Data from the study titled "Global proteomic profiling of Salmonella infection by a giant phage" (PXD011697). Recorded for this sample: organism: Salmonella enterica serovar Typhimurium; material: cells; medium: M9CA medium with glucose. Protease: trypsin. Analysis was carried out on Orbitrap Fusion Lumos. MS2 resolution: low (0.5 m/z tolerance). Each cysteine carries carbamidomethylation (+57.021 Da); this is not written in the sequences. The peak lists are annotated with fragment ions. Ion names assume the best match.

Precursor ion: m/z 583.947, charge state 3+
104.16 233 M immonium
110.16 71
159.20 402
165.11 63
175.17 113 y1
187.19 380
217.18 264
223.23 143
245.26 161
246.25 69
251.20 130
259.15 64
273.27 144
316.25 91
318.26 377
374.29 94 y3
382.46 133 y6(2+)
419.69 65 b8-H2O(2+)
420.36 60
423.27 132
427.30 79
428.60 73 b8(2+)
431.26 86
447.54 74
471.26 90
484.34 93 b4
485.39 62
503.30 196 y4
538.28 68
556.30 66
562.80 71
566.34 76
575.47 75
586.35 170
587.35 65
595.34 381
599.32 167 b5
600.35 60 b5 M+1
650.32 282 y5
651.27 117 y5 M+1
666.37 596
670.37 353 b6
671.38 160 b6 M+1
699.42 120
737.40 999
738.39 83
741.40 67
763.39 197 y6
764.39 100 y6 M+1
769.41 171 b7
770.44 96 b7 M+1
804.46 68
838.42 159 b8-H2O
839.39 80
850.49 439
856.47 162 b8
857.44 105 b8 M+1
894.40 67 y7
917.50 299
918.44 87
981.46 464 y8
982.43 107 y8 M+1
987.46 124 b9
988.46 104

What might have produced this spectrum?
RPETDAVSMLM(+15.99)EQAR
Confidence: near certain, 99%